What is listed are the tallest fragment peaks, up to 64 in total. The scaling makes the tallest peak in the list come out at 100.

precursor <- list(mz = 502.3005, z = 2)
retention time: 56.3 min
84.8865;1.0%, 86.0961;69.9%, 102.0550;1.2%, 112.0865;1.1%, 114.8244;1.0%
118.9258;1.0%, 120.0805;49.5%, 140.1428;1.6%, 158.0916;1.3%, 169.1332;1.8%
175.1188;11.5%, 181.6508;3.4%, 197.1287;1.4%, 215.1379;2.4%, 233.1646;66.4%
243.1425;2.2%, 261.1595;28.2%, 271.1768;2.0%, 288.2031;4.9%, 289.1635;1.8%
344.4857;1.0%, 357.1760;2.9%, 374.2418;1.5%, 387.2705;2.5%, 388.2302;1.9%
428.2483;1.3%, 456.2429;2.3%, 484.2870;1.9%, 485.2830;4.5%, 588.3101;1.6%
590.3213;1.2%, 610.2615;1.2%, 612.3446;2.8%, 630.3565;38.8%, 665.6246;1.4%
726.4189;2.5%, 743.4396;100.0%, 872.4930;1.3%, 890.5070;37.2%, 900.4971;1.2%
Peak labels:
- 743.4396: y6
- 86.0961: immonium L/I
- 233.1646: a2
- 120.0805: immonium F
- 630.3565: y5
- 890.5070: y7
- 261.1595: b2
- 175.1188: y1
- 288.2031: y2
- 357.1760: internal LEN
- 612.3446: y5-H2O
- 726.4189: y6-NH3
- 387.2705: y3
- 456.2429: internal LENV
- 271.1768: y2-NH3
- 484.2870: y4-NH3
- 374.2418: b3
- 158.0916: y1-NH3
- 872.4930: y7-H2O
- 102.0550: immonium E
- 112.0865: immonium R-NH3
First choice: IFLENVIR
Estimated probability: 99%
Elemental formula: C47H78N12O12; Calculated monoisotopic mass: 1002.5862 Da; Neutral mass: 1002.586 Da

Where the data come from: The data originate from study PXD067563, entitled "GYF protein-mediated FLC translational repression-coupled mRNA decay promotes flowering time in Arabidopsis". Source species: Arabidopsis thaliana. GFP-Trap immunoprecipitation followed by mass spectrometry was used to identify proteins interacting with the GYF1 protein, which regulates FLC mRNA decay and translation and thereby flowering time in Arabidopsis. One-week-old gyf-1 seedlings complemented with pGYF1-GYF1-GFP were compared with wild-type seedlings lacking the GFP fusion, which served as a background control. Sample details: material: seedlings; time: 1 week old; genotype: wild type; treatment: GFP-Trap pull-down; extract: GFP-Trap immunoprecipitate, on-bead digest. Proteolysis was carried out with trypsin. Instrument and fragmentation method: Orbitrap Eclipse, HCD.